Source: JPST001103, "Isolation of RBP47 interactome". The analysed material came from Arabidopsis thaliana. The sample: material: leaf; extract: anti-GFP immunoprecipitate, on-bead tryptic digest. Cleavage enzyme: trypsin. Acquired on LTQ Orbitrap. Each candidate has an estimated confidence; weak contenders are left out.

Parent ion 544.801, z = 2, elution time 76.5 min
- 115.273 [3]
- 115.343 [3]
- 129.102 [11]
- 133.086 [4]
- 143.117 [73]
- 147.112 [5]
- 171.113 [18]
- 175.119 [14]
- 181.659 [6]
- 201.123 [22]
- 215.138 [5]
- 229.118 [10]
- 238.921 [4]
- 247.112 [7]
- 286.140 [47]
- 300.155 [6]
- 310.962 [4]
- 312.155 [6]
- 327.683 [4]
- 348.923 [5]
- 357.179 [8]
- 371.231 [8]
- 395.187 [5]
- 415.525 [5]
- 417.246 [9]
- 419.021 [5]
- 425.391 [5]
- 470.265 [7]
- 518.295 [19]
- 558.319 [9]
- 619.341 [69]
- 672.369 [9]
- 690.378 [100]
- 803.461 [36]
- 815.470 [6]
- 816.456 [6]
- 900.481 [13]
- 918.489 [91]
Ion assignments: a2+ = 143.117, b2+ = 171.113, y1+ = 175.119, internal-ID-CO = 201.123, internal-TL = 215.138, internal-ID = 229.118, b3+ = 286.140, internal-DLA = 300.155, y3+ = 417.246, b5+ = 470.265, y4+ = 518.295, y5+ = 619.341, y6+ = 690.378, y7+ = 803.461, y8-H2O+ = 900.481, y8+ = 918.489
Putative IDs:
  GIDLATTLER, very strong, 99%
PTMs: none | Molecular formula: C46H81N13O17 | Calculated monoisotopic mass: 1087.5873 Da | Explained intensity: 81% | Backbone bonds with an ion: 7 of 9 | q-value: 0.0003 | Neutral mass: 1087.587 Da | Order taken from the database: G1-I2, L8-E9